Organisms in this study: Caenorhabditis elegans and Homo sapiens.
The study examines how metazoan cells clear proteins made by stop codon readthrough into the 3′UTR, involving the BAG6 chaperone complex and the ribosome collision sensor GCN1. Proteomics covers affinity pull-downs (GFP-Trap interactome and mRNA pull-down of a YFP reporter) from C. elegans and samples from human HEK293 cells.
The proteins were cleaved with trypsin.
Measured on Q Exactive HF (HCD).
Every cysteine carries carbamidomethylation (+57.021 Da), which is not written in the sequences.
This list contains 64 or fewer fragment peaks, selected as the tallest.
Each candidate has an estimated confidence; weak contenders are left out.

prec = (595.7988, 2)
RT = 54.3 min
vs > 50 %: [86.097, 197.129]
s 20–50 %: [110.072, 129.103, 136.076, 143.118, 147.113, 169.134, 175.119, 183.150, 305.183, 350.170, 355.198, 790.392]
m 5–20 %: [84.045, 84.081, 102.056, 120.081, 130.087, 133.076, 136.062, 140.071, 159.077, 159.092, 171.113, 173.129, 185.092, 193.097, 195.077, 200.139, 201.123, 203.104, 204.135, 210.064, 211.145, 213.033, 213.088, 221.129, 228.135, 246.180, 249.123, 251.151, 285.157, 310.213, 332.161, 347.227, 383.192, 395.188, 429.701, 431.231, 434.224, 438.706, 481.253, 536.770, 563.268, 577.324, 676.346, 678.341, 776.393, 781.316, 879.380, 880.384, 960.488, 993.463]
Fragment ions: y1 +K = 147.11; y2 +G = 204.14; y3 +T = 305.18; y4 +E = 434.22; y5 +E = 563.27; y6 +L = 676.35; y7 +N = 790.39; y9 +GI = 960.49; y1-H2O = 129.10; y1-NH3 = 130.09; b2-H2O = 213.09; b4-H2O = 383.19; a1 = 102.06; a2 = 203.10; int GIN = 285.16; imm E-H2O = 84.05; imm K-NH3 = 84.08; imm L/I = 86.10
Best match: ETGINLEETGK (confidence 99%)
Matched intensity: 36%
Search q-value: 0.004
Source protein: ATP synthase subunit alpha, mitochondrial (atp-1, Q9XXK1)
Species: Caenorhabditis elegans
Observed mass: 1189.583 Da
Cleavage: one end was not made by the enzyme